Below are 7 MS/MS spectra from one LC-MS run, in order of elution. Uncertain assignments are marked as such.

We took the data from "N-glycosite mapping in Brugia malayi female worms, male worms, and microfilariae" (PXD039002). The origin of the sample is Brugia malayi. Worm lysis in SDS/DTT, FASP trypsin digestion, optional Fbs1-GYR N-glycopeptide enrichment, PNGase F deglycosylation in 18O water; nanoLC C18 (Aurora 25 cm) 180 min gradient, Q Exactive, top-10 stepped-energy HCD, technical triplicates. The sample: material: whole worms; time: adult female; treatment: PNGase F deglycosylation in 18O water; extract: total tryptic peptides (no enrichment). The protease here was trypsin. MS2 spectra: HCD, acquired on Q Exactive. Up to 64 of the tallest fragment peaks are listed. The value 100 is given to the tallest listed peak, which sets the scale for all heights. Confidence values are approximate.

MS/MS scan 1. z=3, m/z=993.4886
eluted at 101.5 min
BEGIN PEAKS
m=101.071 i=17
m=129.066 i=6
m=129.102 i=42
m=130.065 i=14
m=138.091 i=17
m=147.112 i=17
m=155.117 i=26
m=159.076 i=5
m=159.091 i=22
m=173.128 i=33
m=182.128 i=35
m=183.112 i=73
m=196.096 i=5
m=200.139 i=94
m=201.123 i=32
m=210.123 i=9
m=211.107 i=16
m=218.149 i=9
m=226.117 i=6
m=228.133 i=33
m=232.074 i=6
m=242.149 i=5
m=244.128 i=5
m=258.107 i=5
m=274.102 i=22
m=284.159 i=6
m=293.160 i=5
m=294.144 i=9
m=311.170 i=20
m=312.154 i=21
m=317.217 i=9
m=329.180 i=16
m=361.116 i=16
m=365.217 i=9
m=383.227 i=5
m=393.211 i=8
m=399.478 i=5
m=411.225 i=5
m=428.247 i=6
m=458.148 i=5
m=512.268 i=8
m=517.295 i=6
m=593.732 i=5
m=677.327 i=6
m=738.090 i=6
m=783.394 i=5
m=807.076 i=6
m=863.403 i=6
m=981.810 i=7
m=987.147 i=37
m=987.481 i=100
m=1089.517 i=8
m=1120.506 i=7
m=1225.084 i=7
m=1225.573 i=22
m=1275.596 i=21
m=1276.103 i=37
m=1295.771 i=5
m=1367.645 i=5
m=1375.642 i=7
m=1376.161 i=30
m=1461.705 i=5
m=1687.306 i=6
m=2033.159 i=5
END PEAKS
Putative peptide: QVTVTGDVSAVTDKDDLLQEWC[Carbamidomethyl]AEVAK at M+1 (99%)
Bonds covered: 13 of 26
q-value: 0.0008
Protein's organism: Brugia malayi
Peak identities: 147.112 -> y1+, 218.149 -> y2+, 317.217 -> y3+, 517.295 -> y5+, 677.327 -> y6+, 863.403 -> y7+, 1120.506 -> y9+, 1461.705 -> y12+, 1089.517 -> y19++, 1225.084 -> y22++, 1275.596 -> y23++, 1375.642 -> y25++, 228.133 -> b2+, 329.180 -> b3+, 428.247 -> b4+, 129.102 -> y1-H2O+, 201.123 -> y2-NH3+, 210.123 -> b2-H2O+, 211.107 -> b2-NH3+, 311.170 -> b3-H2O+, 312.154 -> b3-NH3+, 411.225 -> b4-NH3+, 512.268 -> b5-NH3+, 783.394 -> b8-NH3+, 101.071 -> a1+, 200.139 -> a2+, 987.147 -> parent-H2O+++, 987.481 -> parent-NH3+++, 159.076 -> internal TG, 232.074 -> internal C[Carbamidomethyl]A, 242.149 -> internal LQ, 244.128 -> internal DK, 258.107 -> internal QE, 274.102 -> internal TGD, 361.116 -> internal C[Carbamidomethyl]AE, 159.091 -> imm W, 1276.103 -> y23++ iso1

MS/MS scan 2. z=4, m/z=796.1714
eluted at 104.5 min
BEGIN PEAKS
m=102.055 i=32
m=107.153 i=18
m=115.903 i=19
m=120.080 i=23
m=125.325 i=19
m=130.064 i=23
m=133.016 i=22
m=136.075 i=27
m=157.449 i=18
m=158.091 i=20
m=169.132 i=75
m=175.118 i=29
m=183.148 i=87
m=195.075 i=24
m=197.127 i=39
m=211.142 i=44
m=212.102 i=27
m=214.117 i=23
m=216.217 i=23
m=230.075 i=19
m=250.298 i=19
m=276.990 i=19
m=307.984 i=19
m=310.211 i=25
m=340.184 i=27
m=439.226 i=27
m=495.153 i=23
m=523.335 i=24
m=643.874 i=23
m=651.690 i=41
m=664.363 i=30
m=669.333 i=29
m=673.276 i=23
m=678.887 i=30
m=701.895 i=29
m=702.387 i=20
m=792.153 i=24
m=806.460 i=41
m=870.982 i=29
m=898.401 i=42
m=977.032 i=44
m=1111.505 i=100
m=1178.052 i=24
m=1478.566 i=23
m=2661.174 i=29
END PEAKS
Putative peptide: IPVIGRPPPVM[Oxidation]IDPLEQTVNVNDMVTYR at M+2 (40%) or IPVIGRPPP[Oxidation]VMIDPLEQTVNVNDMVTYR at M+2 (15%) or IPVIGRP[Oxidation]PPVMIDPLEQTVNVNDMVTYR at M+2 (15%) or IPVIGRPP[Oxidation]PVMIDPLEQTVNVNDMVTYR at M+2 (15%)
Peak identities for the first candidate: 175.118 -> y1+, 439.226 -> y3+, 669.333 -> y5+, 898.401 -> y7+, 1111.505 -> y9+, 211.142 -> b2+, 310.211 -> b3+, 806.460 -> b15++, 870.982 -> b16++, 158.091 -> y1-NH3+, 183.148 -> a2+, 169.132 -> internal PV-CO, 197.127 -> internal PV, 214.117 -> internal VN, 230.075 -> internal ND, 340.184 -> internal PLE, 523.335 -> internal PVIGR, 102.055 -> imm E, 136.075 -> imm Y

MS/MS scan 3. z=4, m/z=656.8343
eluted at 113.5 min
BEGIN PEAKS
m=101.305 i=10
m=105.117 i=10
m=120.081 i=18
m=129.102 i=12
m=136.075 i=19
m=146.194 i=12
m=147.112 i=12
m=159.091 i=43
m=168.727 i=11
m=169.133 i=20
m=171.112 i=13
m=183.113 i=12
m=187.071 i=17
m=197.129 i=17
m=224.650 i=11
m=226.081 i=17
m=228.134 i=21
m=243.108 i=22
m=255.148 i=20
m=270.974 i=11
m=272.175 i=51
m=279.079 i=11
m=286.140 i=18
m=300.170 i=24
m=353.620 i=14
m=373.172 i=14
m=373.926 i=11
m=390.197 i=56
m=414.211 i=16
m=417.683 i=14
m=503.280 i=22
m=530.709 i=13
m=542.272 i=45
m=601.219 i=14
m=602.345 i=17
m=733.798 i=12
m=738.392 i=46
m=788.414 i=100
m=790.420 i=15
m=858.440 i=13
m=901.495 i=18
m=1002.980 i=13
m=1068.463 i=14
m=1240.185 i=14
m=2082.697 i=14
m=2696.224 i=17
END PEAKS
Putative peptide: WLNQPVLNEC[Carbamidomethyl]NIGNALGEVINEK (90%)
Bonds covered: 10 of 22
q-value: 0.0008
Peak identities: 147.112 -> y1+, 390.197 -> y3+, 503.280 -> y4+, 602.345 -> y5+, 788.414 -> y7+, 901.495 -> y8+, 300.170 -> b2+, 414.211 -> b3+, 542.272 -> b4+, 738.392 -> b6+, 129.102 -> y1-H2O+, 373.172 -> y3-NH3+, 272.175 -> a2+, 169.133 -> internal PV-CO, 171.112 -> internal IG, 187.071 -> internal GE, 197.129 -> internal PV, 228.134 -> internal LN, 243.108 -> internal NQ, 286.140 -> internal GEV, 159.091 -> imm W

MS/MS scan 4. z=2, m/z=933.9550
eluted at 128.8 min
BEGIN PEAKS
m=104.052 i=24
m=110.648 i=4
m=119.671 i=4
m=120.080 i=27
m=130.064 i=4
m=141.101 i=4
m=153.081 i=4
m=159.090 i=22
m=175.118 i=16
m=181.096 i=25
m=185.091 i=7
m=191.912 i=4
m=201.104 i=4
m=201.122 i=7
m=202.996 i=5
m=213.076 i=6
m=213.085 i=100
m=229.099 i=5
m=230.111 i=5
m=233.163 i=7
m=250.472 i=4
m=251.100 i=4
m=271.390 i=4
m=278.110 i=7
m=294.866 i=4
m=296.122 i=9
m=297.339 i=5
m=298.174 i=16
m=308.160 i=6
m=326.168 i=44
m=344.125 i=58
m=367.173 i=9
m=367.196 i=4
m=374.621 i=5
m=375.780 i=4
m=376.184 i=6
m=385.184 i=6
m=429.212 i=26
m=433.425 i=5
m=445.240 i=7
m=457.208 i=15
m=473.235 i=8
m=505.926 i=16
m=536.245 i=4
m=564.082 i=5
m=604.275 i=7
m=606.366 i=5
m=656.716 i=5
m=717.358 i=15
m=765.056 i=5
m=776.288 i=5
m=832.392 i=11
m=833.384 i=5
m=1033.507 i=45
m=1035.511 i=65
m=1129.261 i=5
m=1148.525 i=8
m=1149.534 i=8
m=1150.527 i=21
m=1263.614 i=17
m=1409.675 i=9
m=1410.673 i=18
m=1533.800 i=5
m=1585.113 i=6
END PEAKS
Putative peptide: MPDIFLDPTWIETMR at M+2 (99%)
Bonds covered: 8 of 14
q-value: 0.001
Protein's organism: Brugia malayi
Peak identities: 175.118 -> y1+, 536.245 -> y4+, 1033.507 -> y8+, 1148.525 -> y9+, 229.099 -> b2+, 344.125 -> b3+, 457.208 -> b4+, 604.275 -> b5+, 717.358 -> b6+, 832.392 -> b7+, 201.104 -> a2+, 429.212 -> a4+, 326.168 -> internal PDI, 367.173 -> internal PTW-H2O, 376.184 -> internal DIF, 385.184 -> internal PTW, 473.235 -> internal PDIF, 104.052 -> imm M, 120.080 -> imm F, 159.090 -> imm W, 1149.534 -> y9+ iso1, 1150.527 -> y9+ iso2

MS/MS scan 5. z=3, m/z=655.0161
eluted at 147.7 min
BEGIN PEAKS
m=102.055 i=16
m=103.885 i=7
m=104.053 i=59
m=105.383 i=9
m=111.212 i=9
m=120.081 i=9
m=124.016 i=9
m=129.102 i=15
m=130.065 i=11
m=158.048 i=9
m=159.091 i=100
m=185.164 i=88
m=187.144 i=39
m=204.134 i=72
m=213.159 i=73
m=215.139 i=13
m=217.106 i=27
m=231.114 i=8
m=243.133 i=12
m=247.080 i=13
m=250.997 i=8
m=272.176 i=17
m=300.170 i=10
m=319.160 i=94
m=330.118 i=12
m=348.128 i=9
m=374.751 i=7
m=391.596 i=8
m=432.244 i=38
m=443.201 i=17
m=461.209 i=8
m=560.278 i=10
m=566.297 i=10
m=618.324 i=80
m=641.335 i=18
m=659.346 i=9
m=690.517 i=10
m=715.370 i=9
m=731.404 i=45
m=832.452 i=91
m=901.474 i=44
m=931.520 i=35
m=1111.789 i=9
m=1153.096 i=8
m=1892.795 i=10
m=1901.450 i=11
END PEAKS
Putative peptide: IVVN[Deamidated]ETLEMVTLWLDGK at M+2 (90%)
Bonds covered: 8 of 16
Peak identities: 204.134 -> y2+, 319.160 -> y3+, 432.244 -> y4+, 618.324 -> y5+, 731.404 -> y6+, 832.452 -> y7+, 931.520 -> y8+, 213.159 -> b2+, 129.102 -> y1-H2O+, 185.164 -> a2+, 187.144 -> internal TL-CO, 215.139 -> internal TL, 231.114 -> internal MV, 243.133 -> internal LE, 272.176 -> internal LW-CO, 300.170 -> internal LW, 102.055 -> imm E, 104.053 -> imm M, 159.091 -> imm W

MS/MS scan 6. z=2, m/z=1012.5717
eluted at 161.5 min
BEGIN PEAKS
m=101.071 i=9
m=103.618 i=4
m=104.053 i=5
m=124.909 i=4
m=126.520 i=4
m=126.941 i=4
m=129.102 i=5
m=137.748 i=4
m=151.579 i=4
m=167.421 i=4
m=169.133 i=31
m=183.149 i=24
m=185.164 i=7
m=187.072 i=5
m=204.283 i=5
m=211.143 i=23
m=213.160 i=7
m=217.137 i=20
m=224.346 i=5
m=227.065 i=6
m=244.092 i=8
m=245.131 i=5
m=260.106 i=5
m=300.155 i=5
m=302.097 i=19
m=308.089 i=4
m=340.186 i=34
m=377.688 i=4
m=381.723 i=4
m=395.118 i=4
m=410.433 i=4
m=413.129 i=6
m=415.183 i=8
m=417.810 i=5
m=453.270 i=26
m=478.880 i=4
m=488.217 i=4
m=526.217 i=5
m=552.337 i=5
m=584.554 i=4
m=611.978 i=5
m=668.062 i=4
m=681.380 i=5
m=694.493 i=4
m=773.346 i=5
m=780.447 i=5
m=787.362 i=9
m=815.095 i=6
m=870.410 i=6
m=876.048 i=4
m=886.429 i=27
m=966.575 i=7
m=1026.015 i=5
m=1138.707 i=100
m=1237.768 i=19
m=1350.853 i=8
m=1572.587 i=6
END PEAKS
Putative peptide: LMQN[Deamidated]GELVPLEIVLDLVK (85%)
Bonds covered: 5 of 17
Protein's organism: Brugia malayi
Peak identities: 1138.707 -> y10+, 1237.768 -> y11+, 1350.853 -> y12+, 245.131 -> b2+, 488.217 -> b4+, 787.362 -> b7+, 886.429 -> b8+, 129.102 -> y1-H2O+, 217.137 -> a2+, 300.155 -> internal GEL, 302.097 -> internal N[Deamidated]GE, 340.186 -> internal PLE, 415.183 -> internal N[Deamidated]GEL, 453.270 -> internal PLEI, 552.337 -> internal PLEIV, 101.071 -> imm Q, 104.053 -> imm M

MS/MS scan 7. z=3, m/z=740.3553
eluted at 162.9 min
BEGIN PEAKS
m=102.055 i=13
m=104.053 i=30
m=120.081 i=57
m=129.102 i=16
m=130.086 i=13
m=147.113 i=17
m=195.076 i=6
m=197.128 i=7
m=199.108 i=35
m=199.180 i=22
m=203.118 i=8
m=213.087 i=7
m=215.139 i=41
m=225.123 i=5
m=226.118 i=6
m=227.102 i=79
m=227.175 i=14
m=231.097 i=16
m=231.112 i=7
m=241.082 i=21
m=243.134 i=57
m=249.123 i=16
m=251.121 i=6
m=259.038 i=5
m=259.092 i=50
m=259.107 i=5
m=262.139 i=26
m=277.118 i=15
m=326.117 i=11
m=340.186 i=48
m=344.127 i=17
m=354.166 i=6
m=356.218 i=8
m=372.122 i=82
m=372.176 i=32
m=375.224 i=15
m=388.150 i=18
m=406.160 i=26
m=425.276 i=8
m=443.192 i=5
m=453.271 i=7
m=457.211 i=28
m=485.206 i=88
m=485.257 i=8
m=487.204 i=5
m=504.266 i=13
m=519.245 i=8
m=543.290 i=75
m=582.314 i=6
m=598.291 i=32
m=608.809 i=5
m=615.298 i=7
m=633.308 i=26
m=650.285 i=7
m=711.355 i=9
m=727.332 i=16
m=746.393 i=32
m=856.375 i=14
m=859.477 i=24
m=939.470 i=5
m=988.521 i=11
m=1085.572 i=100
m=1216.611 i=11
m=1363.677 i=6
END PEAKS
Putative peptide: C[Pyro-carbamidomethyl]DLLLEEFMPELIEELDK (75%)
Peak identities: 147.113 -> y1+, 262.139 -> y2+, 375.224 -> y3+, 504.266 -> y4+, 633.308 -> y5+, 746.393 -> y6+, 859.477 -> y7+, 988.521 -> y8+, 1085.572 -> y9+, 543.290 -> y9++, 1216.611 -> y10+, 608.809 -> y10++, 1363.677 -> y11+, 259.038 -> b2+, 372.122 -> b3+, 485.206 -> b4+, 598.291 -> b5+, 727.332 -> b6+, 856.375 -> b7+, 129.102 -> y1-H2O+, 130.086 -> y1-NH3+, 615.298 -> y5-H2O+, 344.127 -> a3+, 457.211 -> a4+, 199.108 -> internal PE-CO, 199.180 -> internal LL-CO, 215.139 -> internal LE-CO, 225.123 -> internal LE-H2O, 227.102 -> internal PE, 227.175 -> internal LL, 231.097 -> internal EE-CO, 241.082 -> internal EE-H2O, 243.134 -> internal LE, 249.123 -> internal EF-CO, 259.092 -> internal EE, 259.107 -> internal EF-H2O, 277.118 -> internal EF, 340.186 -> internal PEL, 354.166 -> internal LEE-H2O, 356.218 -> internal LLE, 372.176 -> internal LEE, 388.150 -> internal EEF-H2O, 406.160 -> internal EEF, 453.271 -> internal PELI, 485.257 -> internal LLEE, 487.204 -> internal EELD, 519.245 -> internal LEEF, 582.314 -> internal PELIE, 711.355 -> internal PELIEE, 102.055 -> imm E, 104.053 -> imm M, 120.081 -> imm F